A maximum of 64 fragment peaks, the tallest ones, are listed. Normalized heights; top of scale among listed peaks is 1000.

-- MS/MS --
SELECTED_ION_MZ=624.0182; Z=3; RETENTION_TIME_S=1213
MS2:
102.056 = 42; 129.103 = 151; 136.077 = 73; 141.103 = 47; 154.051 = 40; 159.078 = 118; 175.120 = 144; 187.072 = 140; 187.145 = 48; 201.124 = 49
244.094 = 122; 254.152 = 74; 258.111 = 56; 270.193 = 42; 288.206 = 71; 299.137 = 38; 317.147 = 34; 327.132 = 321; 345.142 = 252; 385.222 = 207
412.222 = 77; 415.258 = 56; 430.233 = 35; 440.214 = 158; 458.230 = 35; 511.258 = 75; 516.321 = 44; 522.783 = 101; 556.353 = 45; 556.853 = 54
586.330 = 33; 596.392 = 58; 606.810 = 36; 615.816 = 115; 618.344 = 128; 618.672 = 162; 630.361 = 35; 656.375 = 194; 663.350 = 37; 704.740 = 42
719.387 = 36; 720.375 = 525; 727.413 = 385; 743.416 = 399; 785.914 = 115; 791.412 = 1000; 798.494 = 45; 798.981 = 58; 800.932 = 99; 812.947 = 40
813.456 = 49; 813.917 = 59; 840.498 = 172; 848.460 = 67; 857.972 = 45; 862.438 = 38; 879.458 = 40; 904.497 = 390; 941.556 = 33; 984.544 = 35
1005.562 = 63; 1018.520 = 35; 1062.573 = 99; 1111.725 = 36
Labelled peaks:
175.120,y1 +R
415.258,y8^2
743.416,y15^2
800.932,y16^2 +N[Deamidated]
270.193,b2 +RL
385.222,b3 +N[Deamidated]
812.947,b16^2
848.460,b17^2 +A
656.375,y7-NH3
984.544,y10-NH3
719.387,b14-NH3^2
618.344,prec-NH3^3
813.456,b16^2 13C
Top hit: RLN[Deamidated]GQSLVGDRLSGAVAR
Probability correct: 40%
Close rivals: none close
Measured neutral mass: 1869.033 Da

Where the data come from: organism=Acididesulfobacillus acetoxydans. Recorded for this sample: strain: DSM 29876; material: cells; medium: anoxic basal medium with glycerol and yeast extract; time: mid-exponential phase; treatment: sulfate as electron acceptor (20 mM sulfate). Peptides were produced with trypsin as the protease. Which instrument and fragmentation? Orbitrap Exploris 480 and HCD.